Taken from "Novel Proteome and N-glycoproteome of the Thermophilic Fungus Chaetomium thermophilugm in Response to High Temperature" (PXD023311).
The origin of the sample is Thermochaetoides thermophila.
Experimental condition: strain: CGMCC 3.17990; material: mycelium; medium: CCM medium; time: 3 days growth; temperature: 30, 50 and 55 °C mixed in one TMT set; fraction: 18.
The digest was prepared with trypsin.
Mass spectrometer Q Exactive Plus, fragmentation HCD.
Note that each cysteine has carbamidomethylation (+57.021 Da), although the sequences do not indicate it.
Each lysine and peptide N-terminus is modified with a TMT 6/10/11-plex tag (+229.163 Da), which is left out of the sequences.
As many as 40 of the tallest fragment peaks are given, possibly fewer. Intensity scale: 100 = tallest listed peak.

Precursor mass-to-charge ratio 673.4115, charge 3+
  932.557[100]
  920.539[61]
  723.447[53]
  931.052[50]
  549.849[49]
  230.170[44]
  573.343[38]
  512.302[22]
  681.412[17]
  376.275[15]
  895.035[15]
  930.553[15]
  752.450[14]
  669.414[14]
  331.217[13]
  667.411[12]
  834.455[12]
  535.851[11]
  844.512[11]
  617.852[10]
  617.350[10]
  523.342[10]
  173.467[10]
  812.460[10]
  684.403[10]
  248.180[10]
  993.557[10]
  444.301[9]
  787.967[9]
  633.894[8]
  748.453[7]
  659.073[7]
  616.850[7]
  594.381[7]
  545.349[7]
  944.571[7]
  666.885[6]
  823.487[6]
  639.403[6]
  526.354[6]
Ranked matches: {"TLEPAKPAASAFK": "99%"}
Mods: only the fixed ones
Formula: C85[13C]12H159N18[15N]3O24
Monoisotopic mass: 2017.2180 Da
Mass error: -2.7 ppm
Explained intensity: 56%
Cleavages seen: 11 of 12
Species: Chaetomium thermophilum
Observed mass: 2017.213 Da
Fragment assignments:
intact tag	230.17
b1	331.22
y1	376.28
b2	444.30
y2	523.34
int PAK	526.35
a3	545.35
b6^2	549.85
b3	573.34
y3	594.38
b8^2	633.89
y8^2	639.40
precursor-H2O^3	667.41
b9^2	669.41
y4	681.41
y10^2	723.45
b11^2	748.45
y5	752.45
y11^2	787.97
y6	823.49
y12^2	844.51
y7	920.54